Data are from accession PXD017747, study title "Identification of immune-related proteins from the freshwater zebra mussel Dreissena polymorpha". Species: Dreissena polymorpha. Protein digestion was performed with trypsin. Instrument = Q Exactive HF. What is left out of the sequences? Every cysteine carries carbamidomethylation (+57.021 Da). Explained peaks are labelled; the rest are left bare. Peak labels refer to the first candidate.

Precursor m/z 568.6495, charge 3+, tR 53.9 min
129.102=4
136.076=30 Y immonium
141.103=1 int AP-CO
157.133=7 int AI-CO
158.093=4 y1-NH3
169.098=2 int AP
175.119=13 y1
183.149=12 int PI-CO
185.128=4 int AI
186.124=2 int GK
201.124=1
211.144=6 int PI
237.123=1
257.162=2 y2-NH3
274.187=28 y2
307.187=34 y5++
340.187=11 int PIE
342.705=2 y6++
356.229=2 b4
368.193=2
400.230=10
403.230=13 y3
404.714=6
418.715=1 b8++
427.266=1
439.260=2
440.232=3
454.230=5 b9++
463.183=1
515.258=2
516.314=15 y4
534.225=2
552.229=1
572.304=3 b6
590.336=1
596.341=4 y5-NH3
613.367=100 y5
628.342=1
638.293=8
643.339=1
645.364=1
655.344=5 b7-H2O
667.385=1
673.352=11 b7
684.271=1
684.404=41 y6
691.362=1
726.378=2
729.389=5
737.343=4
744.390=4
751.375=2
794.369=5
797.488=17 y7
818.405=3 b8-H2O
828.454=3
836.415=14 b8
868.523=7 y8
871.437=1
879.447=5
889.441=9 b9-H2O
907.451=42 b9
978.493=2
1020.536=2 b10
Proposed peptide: LGGKSETYAIAPIEVR
ID confidence: 99%
Could also be: -
Formula: C76H126N20O24
Calculated monoisotopic mass: 1702.9254 Da
Error: +0.8 ppm
Share of listed intensity explained: 84%
Bonds covered: 11 of 15
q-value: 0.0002
Residues whose order the peaks leave open: L1-K4, S5-E6
Likely co-fragmented peptide: HGTLNDIQVTIDGPAR (3+), giving y4 400.230, y5 515.258, y6 628.342, b6 638.293, y7 729.389, b7 751.375, y8 828.454